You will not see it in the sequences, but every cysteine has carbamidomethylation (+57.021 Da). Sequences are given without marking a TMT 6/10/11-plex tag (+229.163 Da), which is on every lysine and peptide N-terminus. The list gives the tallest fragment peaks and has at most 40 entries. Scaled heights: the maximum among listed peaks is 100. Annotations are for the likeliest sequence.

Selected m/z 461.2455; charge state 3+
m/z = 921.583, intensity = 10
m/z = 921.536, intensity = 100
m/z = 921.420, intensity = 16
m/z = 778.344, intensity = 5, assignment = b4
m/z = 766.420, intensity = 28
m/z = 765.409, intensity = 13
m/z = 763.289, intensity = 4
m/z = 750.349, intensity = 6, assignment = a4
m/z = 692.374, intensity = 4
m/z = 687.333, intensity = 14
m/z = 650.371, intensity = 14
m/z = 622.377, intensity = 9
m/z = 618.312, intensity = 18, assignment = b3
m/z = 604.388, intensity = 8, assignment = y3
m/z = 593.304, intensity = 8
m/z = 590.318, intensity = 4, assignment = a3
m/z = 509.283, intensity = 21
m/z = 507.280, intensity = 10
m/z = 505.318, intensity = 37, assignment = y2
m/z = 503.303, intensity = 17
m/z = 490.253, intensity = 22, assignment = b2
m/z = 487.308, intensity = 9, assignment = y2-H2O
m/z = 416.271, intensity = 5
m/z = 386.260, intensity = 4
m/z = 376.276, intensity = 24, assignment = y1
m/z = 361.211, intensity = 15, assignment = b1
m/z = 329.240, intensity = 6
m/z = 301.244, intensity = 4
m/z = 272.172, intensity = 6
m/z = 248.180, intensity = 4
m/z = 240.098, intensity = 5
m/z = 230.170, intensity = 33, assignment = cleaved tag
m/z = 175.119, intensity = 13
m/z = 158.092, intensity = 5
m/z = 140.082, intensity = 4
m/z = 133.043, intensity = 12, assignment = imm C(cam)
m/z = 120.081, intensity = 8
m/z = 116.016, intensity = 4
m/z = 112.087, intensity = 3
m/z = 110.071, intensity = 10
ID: MEQCVEK 0.99
PTMs: only the fixed ones
Chemical formula: C52[13C]8H102N12[15N]2O18S2
Theoretical neutral mass: 1380.7147 Da
Bonds covered: 6 of 6
Protein match: Ras-related protein Rab-27B (RAB27B, O00194)
Position in protein: 185-191
Organism: Homo sapiens

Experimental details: organism=Homo sapiens. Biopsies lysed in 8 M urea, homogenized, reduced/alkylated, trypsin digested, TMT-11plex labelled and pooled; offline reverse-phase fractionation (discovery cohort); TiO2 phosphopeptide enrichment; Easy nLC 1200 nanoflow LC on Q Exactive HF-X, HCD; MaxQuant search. The protease used was trypsin. Acquisition instrument: Q Exactive HF-X. These are deconvoluted peaks, so an ion of higher charge, the precursor included, can appear at its 1+ m/z.